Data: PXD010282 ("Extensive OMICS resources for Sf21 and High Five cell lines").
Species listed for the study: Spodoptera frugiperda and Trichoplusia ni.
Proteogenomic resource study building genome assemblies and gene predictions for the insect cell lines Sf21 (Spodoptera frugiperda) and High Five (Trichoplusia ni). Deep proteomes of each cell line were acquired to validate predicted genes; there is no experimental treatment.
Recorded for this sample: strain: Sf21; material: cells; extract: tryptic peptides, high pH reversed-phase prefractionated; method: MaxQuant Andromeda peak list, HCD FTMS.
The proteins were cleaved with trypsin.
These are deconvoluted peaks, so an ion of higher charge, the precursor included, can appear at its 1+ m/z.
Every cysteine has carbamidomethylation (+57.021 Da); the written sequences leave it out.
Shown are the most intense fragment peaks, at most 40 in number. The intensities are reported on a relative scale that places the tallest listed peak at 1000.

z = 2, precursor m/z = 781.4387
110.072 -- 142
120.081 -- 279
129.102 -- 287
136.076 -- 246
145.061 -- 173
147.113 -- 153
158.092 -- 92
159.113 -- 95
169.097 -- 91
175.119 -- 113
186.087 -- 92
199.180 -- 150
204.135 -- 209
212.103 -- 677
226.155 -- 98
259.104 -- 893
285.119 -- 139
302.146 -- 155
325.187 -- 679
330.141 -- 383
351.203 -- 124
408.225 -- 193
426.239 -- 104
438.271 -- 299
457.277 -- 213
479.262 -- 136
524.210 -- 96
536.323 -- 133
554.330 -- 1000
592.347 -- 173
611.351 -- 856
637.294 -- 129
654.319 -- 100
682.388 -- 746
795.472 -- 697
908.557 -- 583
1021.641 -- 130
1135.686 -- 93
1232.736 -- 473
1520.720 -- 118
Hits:
#1 SGNAPNIIIAGPPGVGK (99%)
Calculated mass: 1560.8624 Da | Share of listed intensity explained: 83% | Order not shown by the fragments: S1-G2, P13-V15
Annotation: y1-H2O = 129.102, b2 = 145.061, y1 = 147.113, int NA-CO = 158.092, int AP = 169.097, int NA = 186.087, y2 = 204.135, int PN = 212.103, b3 = 259.104, a4 = 302.146, int PNI = 325.187, b4 = 330.141, int PPGV = 351.203, int PPGVG = 408.225, int PNII = 438.271, y5 = 457.277, b6-NH3 = 524.210, y6 = 554.330, y7 = 611.351, b7-NH3 = 637.294, b7 = 654.319, y8 = 682.388, y9 = 795.472, y10 = 908.557, y11 = 1021.641, y12 = 1135.686, y13 = 1232.736